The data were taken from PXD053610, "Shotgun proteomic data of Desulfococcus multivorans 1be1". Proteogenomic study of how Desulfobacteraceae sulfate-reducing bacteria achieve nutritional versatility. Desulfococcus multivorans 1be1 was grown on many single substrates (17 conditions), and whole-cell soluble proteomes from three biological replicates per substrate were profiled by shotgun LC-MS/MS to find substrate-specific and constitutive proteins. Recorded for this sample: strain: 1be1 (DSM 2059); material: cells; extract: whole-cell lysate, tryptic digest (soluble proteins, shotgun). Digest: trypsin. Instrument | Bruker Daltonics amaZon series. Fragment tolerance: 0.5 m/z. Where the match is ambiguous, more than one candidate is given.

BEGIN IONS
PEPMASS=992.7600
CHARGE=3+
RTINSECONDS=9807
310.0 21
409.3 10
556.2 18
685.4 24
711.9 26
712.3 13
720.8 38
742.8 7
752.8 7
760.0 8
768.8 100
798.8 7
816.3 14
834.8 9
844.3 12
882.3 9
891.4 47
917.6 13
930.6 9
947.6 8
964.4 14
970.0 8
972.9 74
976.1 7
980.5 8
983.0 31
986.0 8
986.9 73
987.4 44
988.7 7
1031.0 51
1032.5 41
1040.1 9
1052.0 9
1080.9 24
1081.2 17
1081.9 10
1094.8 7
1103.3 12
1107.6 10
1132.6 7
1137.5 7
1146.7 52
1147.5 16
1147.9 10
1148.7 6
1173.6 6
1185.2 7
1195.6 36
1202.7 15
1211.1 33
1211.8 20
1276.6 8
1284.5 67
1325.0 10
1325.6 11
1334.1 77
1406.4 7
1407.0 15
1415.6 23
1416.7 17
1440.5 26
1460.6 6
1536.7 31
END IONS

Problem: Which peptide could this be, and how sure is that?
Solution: MGGAFGSYTHSGESAPMIYDTMEFVYK
P(correct): 99%

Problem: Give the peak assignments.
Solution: 310.0 y2; 409.3 y3; 556.2 y4; 685.4 y5; 711.9 b15-18^2; 720.8 b15^2; 816.3 y6; 834.8 b17^2; 844.3 a9; 882.3 b18-18^2; 891.4 b18^2; 917.6 y7; 972.9 b19^2; 986.9 precursor-18^3; 1032.5 y8; 1080.9 b21^2; 1103.3 y19^2; 1137.5 b22-18^2; 1146.7 b22^2; 1185.2 y20^2; 1195.6 y9; 1211.1 b23^2; 1284.5 b24^2; 1325.0 b25-18^2; 1334.1 b25^2; 1406.4 b26-18^2; 1415.6 b26^2; 1440.5 b15; 1536.7 y12

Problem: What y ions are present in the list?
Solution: y2, y3, y4, y5, y6, y7, y8, y9, y12, y19 and y20.

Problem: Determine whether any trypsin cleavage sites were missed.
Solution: No, none.

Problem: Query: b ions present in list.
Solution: b15, b17, b18, b19, b21, b22, b23, b24, b25 and b26.

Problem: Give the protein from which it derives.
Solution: Flavodoxin/nitric oxide synthase (dsmv_0196, S7TPF8), residues 84 to 110.